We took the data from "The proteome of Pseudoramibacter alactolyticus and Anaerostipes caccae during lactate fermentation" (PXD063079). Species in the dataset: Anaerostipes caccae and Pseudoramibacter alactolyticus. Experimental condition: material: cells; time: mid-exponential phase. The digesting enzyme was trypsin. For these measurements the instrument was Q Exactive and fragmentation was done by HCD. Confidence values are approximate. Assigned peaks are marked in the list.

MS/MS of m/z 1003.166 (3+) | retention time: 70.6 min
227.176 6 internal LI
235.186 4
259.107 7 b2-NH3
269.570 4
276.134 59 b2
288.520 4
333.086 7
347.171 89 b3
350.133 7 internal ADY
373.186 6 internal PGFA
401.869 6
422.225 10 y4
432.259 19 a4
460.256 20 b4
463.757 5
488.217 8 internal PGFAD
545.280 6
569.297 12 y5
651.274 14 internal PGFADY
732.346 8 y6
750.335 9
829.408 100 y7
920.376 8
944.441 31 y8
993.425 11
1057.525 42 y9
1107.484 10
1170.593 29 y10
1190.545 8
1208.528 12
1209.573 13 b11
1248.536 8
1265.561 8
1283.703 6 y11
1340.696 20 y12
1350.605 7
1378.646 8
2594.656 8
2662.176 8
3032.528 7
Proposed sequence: FQAIPGFADYVQDNTGLILDPYFSSTK (confidence 99%)
Modifications: none
Theoretical neutral mass: 3006.4651 Da
From protein: Glycerol kinase (glpK, E6MJW5)
Residues: 114-140
Measured neutral mass: 3006.476 Da